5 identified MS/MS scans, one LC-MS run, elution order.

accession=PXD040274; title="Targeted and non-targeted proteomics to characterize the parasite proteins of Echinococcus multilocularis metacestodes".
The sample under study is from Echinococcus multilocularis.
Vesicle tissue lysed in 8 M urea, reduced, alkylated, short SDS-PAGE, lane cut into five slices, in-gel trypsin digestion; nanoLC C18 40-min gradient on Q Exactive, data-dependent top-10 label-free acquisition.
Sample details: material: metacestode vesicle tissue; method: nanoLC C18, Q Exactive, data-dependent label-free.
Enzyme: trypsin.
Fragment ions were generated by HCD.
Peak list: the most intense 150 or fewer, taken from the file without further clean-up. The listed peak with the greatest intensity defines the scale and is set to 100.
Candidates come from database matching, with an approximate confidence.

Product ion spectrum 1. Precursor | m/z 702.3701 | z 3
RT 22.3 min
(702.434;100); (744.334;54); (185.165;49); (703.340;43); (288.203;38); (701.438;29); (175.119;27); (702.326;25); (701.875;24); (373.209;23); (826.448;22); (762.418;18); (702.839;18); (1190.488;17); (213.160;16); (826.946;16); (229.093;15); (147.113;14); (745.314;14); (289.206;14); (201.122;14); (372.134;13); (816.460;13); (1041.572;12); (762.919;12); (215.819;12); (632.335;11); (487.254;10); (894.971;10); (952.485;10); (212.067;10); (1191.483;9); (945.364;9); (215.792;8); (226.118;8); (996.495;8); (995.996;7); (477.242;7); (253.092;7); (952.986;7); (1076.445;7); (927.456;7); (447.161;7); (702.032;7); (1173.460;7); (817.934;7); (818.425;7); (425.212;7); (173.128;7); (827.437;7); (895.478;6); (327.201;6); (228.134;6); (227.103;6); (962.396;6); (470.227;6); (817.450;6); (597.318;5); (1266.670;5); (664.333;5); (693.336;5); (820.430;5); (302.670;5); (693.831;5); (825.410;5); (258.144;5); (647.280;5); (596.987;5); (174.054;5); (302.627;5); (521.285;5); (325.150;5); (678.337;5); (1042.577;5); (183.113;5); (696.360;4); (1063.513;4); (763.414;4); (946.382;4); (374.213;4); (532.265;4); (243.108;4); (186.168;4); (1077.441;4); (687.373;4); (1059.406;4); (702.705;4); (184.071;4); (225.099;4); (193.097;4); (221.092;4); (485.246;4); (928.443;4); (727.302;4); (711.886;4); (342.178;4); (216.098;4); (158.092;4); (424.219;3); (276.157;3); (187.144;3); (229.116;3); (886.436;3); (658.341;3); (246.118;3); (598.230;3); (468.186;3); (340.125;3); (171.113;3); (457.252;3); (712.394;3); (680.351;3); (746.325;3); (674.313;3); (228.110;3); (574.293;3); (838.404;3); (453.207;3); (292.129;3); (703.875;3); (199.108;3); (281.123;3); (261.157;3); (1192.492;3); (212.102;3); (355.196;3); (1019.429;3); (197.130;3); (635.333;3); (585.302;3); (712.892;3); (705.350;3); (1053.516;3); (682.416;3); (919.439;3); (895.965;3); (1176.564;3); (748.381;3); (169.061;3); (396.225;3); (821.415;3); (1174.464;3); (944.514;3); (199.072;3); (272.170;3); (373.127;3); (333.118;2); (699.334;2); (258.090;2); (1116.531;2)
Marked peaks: {"175.119": "y_1", "288.203": "y_2", "632.335": "y_5", "373.209": "y_6^2", "816.460": "y_7", "944.514": "y_8", "1041.572": "y_9", "521.285": "y_9^2", "1266.670": "y_11", "711.886": "y_12^2", "762.418": "y_13^2", "826.448": "y_14^2", "894.971": "y_15^2", "596.987": "y_15^3", "952.485": "y_16^2", "995.996": "y_17^2", "664.333": "y_17^3", "201.122": "b_2", "453.207": "b_4", "227.103": "b_4^2", "838.404": "b_7", "1063.513": "b_9", "532.265": "b_9^2", "680.351": "b_12^2", "158.092": "y_1-NH3", "817.450": "y_14-H2O^2", "817.934": "y_14-NH3^2", "183.113": "b_2-H2O", "173.128": "a_2", "425.212": "a_4", "696.360": "parent-NH3^3", "702.032": "parent^3", "340.125": "SDH internal", "289.206": "y_2 iso1", "597.318": "y_15^3 iso1", "712.394": "y_12^2 iso1", "712.892": "y_12^2 iso2", "762.919": "y_13^2 iso1", "763.414": "y_13^2 iso2", "826.946": "y_14^2 iso1", "895.478": "y_15^2 iso1", "952.986": "y_16^2 iso1", "996.495": "y_17^2 iso1", "1042.577": "y_9 iso1"}
Plausible peptides: {"ISDHQTRPQPQAISQELR at M+1": "confident"}
Bonds covered: 14 of 17
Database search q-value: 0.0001

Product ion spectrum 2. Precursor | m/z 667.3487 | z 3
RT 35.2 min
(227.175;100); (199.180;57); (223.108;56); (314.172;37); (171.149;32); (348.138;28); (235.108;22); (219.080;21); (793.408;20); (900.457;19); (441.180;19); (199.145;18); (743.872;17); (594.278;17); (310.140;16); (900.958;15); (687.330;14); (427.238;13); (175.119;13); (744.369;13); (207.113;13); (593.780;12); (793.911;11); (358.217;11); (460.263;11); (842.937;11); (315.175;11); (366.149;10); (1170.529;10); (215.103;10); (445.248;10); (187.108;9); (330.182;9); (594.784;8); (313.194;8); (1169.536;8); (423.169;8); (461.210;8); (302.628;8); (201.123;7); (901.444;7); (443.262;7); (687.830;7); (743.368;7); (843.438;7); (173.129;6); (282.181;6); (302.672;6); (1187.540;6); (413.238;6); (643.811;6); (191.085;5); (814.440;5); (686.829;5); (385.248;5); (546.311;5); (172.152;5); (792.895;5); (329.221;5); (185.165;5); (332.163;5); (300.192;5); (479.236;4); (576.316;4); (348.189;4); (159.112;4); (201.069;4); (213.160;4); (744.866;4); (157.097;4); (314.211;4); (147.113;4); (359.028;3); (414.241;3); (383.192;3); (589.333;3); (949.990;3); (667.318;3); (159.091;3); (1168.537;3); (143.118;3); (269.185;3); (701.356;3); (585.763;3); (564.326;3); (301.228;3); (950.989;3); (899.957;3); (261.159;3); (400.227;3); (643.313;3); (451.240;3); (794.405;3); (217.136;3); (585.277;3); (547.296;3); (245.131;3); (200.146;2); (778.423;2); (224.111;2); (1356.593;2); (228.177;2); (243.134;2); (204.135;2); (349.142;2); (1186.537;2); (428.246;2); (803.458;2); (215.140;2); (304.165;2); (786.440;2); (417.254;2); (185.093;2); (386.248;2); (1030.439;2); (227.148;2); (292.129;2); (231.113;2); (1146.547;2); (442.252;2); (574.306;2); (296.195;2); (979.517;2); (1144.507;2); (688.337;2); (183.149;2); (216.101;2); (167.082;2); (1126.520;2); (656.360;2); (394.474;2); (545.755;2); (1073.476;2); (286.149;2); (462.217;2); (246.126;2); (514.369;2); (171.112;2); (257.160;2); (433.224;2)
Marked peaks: {"175.119": "y_1", "304.165": "y_2", "460.263": "y_3", "1186.537": "y_9", "593.780": "y_9^2", "643.313": "y_10^2", "686.829": "y_11^2", "743.368": "y_12^2", "792.895": "y_13^2", "899.957": "y_15^2", "199.145": "b_2", "314.172": "b_3", "413.238": "b_4", "286.149": "y_2-H2O", "442.252": "y_3-H2O", "1168.537": "y_9-H2O", "1169.536": "y_9-NH3", "585.277": "y_9-NH3^2", "171.149": "a_2", "385.248": "a_4", "172.152": "a_2 iso1", "200.146": "b_2 iso1", "315.175": "b_3 iso1", "386.248": "a_4 iso1", "414.241": "b_4 iso1", "594.278": "y_9^2 iso1", "594.784": "y_9^2 iso2", "643.811": "y_10^2 iso1", "687.330": "y_11^2 iso1", "687.830": "y_11^2 iso2", "688.337": "y_11^2 iso3", "743.872": "y_12^2 iso1", "744.369": "y_12^2 iso2", "744.866": "y_12^2 iso3", "900.457": "y_15^2 iso1", "900.958": "y_15^2 iso2", "1170.529": "y_9-NH3 iso1", "1187.540": "y_9 iso1"}
Plausible peptides: {"VVDVVLSVPSYYTDRER at M+3": "fairly confident"}
Bonds covered: 10 of 16
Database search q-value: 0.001

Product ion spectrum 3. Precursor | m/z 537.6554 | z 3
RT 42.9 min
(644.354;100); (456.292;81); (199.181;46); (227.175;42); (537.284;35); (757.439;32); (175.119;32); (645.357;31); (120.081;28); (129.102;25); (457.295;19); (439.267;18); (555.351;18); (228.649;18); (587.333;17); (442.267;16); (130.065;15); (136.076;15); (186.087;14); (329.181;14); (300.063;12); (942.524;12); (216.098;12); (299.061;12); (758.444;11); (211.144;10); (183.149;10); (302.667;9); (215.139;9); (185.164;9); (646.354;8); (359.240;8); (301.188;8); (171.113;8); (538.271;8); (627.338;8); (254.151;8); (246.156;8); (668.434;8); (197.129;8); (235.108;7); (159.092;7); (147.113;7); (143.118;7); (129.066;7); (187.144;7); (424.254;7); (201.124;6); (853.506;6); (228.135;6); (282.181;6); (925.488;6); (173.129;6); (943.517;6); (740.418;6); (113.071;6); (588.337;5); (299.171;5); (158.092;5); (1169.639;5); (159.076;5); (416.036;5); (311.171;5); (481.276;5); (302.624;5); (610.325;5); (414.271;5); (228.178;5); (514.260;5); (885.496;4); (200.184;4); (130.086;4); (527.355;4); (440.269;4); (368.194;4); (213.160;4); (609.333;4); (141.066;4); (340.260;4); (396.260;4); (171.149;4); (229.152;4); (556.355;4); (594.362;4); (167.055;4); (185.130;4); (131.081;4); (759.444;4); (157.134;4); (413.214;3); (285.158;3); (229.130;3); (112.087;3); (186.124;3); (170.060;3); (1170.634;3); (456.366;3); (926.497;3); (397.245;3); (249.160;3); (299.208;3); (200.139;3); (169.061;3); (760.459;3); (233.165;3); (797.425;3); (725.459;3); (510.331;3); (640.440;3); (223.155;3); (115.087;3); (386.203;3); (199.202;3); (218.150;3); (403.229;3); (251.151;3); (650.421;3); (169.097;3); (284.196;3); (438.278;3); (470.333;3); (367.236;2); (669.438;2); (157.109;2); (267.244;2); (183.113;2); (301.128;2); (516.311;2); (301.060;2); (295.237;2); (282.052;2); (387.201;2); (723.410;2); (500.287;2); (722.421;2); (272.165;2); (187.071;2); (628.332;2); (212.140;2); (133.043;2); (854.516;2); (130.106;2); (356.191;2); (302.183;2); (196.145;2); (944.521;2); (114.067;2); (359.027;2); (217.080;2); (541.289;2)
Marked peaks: {"175.119": "y_1", "246.156": "y_2", "359.240": "y_3", "456.292": "y_4", "228.649": "y_4^2", "587.333": "y_5", "644.354": "y_6", "757.439": "y_7", "885.496": "y_8", "942.524": "y_9", "1169.639": "y_12", "227.175": "b_2", "340.260": "b_3", "555.351": "b_6", "668.434": "b_7", "725.459": "b_8", "853.506": "b_9", "157.109": "y_1-H2O", "158.092": "y_1-NH3", "229.130": "y_2-NH3", "439.267": "y_4-NH3", "740.418": "y_7-NH3", "925.488": "y_9-NH3", "650.421": "b_7-H2O", "199.181": "a_2", "527.355": "a_6", "640.440": "a_7", "131.081": "TG-CO internal", "141.066": "TG-H2O internal", "143.118": "GL-CO internal", "157.134": "LA-CO internal", "159.076": "TG internal", "171.113": "GL internal", "183.149": "PL-CO internal", "185.130": "LA internal", "186.087": "GQ internal", "187.144": "IT-CO internal", "197.129": "IT-H2O internal", "211.144": "PL internal", "215.139": "IT internal", "216.098": "TGG internal", "228.135": "GGL internal", "282.181": "PLA internal", "285.158": "GGLG internal", "299.171": "LGQ internal", "329.181": "ITGG internal", "356.191": "GLGQ internal", "112.087": "imm(R-NH3)", "200.184": "a_2 iso1", "228.178": "b_2 iso1", "229.152": "y_4^2 iso1", "440.269": "y_4-NH3 iso1", "457.295": "y_4 iso1", "556.355": "b_6 iso1", "588.337": "y_5 iso1", "645.357": "y_6 iso1", "669.438": "b_7 iso1", "758.444": "y_7 iso1", "759.444": "y_7 iso2", "854.516": "b_9 iso1", "926.497": "y_9-NH3 iso1", "1170.634": "y_12 iso1"}
Plausible peptides: {"ILITGGLGQLGMPLAR at M+1": "confident"}
Bonds covered: 13 of 15
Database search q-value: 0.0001

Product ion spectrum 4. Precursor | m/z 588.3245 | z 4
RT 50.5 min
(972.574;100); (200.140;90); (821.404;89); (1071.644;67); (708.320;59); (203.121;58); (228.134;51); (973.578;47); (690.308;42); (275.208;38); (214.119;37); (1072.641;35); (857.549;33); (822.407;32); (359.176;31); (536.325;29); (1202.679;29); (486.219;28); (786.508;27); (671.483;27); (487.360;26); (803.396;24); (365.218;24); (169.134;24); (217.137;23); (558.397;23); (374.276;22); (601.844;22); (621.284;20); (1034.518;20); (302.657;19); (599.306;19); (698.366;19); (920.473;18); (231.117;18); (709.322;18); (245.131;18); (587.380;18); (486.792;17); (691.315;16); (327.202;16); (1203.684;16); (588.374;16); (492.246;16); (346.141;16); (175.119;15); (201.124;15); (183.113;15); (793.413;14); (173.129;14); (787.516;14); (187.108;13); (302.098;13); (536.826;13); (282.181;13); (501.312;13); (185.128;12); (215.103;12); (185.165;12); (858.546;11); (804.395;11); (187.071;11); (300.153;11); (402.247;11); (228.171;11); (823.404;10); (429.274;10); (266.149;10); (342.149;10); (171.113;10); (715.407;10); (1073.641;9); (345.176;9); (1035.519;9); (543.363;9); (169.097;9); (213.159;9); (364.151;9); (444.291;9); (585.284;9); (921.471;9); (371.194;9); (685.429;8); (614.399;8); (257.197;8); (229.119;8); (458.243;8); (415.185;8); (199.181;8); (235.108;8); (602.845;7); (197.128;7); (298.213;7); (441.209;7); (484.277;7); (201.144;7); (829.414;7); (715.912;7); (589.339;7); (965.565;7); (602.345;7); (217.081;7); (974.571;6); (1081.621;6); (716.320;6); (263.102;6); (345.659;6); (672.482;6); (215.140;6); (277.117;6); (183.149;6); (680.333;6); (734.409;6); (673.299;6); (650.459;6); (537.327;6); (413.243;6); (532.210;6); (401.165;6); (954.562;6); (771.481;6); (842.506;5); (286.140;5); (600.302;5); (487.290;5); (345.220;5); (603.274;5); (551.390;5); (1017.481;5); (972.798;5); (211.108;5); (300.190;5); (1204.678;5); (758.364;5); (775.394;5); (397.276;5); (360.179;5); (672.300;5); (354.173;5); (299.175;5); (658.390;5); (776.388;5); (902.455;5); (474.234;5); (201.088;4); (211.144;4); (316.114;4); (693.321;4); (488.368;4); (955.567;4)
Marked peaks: {"275.208": "y_2", "374.276": "y_3", "487.360": "y_4", "558.397": "y_5", "671.483": "y_6", "786.508": "y_7", "857.549": "y_8", "429.274": "y_8^2", "972.574": "y_9", "486.792": "y_9^2", "1071.644": "y_10", "536.325": "y_10^2", "1202.679": "y_11", "601.844": "y_11^2", "658.390": "y_12^2", "715.407": "y_13^2", "345.176": "b_3", "492.246": "b_4", "621.284": "b_5", "708.320": "b_6", "821.404": "b_7", "920.473": "b_8", "1034.518": "b_9", "257.197": "y_2-H2O", "954.562": "y_9-H2O", "474.234": "b_4-H2O", "603.274": "b_5-H2O", "690.308": "b_6-H2O", "345.659": "b_6-H2O^2", "803.396": "b_7-H2O", "902.455": "b_8-H2O", "1017.481": "b_9-NH3", "793.413": "a_7", "173.129": "SL-CO internal", "183.113": "SL-H2O internal", "185.128": "LA internal", "185.165": "LV-CO internal", "187.071": "DA internal", "187.108": "VD-CO internal", "200.140": "NL-CO internal", "201.124": "SL internal", "203.121": "MV-CO internal", "213.159": "LV internal", "214.119": "VN internal", "215.103": "VD internal", "217.081": "TD internal", "217.137": "LM-CO internal", "228.134": "NL internal", "228.171": "VK internal", "229.119": "DL internal", "231.117": "MV internal", "235.108": "DF-CO internal", "245.131": "LM internal", "263.102": "DF internal", "277.117": "FE internal", "282.181": "SLV-H2O internal", "286.140": "VDA internal", "298.213": "LAL internal", "300.153": "ADL internal", "300.190": "SLV internal", "302.098": "DAD internal", "327.202": "LVN internal", "346.141": "MVD internal", "359.176": "NLM internal", "364.151": "TDF internal", "371.194": "ADLA internal", "401.165": "VDAD internal", "413.243": "DLAL internal", "415.185": "DADL internal", "458.243": "VNLM internal", "201.144": "NL-CO internal iso1", "360.179": "NLM internal iso1", "487.290": "y_9^2 iso1", "488.368": "y_4 iso1", "536.826": "y_10^2 iso1", "537.327": "y_10^2 iso2", "602.345": "y_11^2 iso1", "602.845": "y_11^2 iso2", "672.482": "y_6 iso1", "691.315": "b_6-H2O iso1", "709.322": "b_6 iso1", "715.912": "y_13^2 iso1", "787.516": "y_7 iso1", "804.395": "b_7-H2O iso1", "822.407": "b_7 iso1", "823.404": "b_7 iso2", "858.546": "y_8 iso1", "921.471": "b_8 iso1", "955.567": "y_9-H2O iso1", "973.578": "y_9 iso1", "1035.519": "b_9 iso1", "1072.641": "y_10 iso1", "1073.641": "y_10 iso2", "1203.684": "y_11 iso1", "1204.678": "y_11 iso2"}
Plausible peptides: {"KTDFESLVNLMVDADLALVKK at M+1": "confident"}
Bonds covered: 17 of 20
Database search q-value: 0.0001

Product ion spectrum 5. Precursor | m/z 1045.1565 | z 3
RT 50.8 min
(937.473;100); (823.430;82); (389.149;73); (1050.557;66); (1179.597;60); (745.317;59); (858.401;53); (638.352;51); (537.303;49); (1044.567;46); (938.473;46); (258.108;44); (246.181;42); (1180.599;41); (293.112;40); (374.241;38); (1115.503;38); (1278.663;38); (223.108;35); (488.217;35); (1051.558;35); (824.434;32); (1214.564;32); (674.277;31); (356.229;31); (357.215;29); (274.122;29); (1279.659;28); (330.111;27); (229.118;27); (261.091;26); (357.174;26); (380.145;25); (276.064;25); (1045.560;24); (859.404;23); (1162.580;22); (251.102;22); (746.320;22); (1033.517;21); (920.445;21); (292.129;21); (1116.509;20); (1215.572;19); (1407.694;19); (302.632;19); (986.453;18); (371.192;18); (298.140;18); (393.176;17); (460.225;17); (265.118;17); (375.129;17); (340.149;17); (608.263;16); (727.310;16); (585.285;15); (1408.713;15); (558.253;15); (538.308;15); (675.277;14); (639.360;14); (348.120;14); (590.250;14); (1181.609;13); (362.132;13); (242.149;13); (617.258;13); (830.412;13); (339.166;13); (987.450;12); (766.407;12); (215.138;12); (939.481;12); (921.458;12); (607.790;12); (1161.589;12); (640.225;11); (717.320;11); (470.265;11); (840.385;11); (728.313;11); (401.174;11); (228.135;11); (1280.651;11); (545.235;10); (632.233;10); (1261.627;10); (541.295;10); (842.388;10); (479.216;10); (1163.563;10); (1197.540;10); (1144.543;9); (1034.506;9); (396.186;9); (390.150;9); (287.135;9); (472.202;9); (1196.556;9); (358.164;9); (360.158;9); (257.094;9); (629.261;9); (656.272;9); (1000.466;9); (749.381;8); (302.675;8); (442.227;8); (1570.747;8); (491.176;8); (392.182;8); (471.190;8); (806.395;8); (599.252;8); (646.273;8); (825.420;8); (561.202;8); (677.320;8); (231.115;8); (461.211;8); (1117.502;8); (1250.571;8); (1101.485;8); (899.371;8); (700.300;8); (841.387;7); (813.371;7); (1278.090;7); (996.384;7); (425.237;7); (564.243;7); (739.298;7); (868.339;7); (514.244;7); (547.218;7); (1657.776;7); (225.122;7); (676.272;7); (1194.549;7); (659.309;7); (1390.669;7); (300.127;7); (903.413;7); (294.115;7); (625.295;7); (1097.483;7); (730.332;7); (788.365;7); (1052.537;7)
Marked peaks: {"246.181": "y_2", "374.241": "y_3", "537.303": "y_4", "638.352": "y_5", "766.407": "y_6", "823.430": "y_7", "937.473": "y_8", "1050.557": "y_9", "1179.597": "y_10", "1278.663": "y_11", "274.122": "b_2", "389.149": "b_3", "488.217": "b_4", "545.235": "b_5", "674.277": "b_6", "745.317": "b_7", "858.401": "b_8", "986.453": "b_9", "1115.503": "b_10", "1214.564": "b_11", "356.229": "y_3-H2O", "357.215": "y_3-NH3", "749.381": "y_6-NH3", "920.445": "y_8-NH3", "1161.589": "y_10-H2O", "1162.580": "y_10-NH3", "1390.669": "y_12-NH3", "1000.466": "y_17-NH3^2", "656.272": "b_6-H2O", "727.310": "b_7-H2O", "840.385": "b_8-H2O", "1097.483": "b_10-H2O", "1196.556": "b_11-H2O", "1197.540": "b_11-NH3", "460.225": "a_4", "717.320": "a_7", "830.412": "a_8", "223.108": "SY-CO internal", "228.135": "LN internal", "229.118": "EV internal", "231.115": "VM internal", "242.149": "IQ internal", "251.102": "SY internal", "258.108": "QE internal", "261.091": "ME internal", "265.118": "TY internal", "276.064": "C(+57.02)D internal", "287.135": "GQT internal", "292.129": "YQ internal", "293.112": "YE internal", "300.127": "NGQ internal", "330.111": "MES-H2O internal", "339.166": "QEV-H2O internal", "348.120": "MES internal", "357.174": "QEV internal", "360.158": "EVM internal", "362.132": "ESY-H2O internal", "371.192": "IQE internal", "380.145": "ESY internal", "392.182": "YEV internal", "393.176": "QTY internal", "442.227": "EAIQ internal", "479.216": "SYEV internal", "294.115": "YE internal iso1", "390.150": "b_3 iso1", "538.308": "y_4 iso1", "639.360": "y_5 iso1", "675.277": "b_6 iso1", "728.313": "b_7-H2O iso1", "746.320": "b_7 iso1", "824.434": "y_7 iso1", "841.387": "b_8-H2O iso1", "842.388": "b_8-H2O iso2", "859.404": "b_8 iso1", "938.473": "y_8 iso1", "939.481": "y_8 iso2", "987.450": "b_9 iso1", "1051.558": "y_9 iso1", "1116.509": "b_10 iso1", "1180.599": "y_10 iso1", "1181.609": "y_10 iso2", "1215.572": "b_11 iso1", "1279.659": "y_11 iso1"}
Plausible peptides: {"LC(+57.02)DVGEAIQEVMESYEVELNGQTYQVK at M+2": "confident"}
Bonds covered: 20 of 26
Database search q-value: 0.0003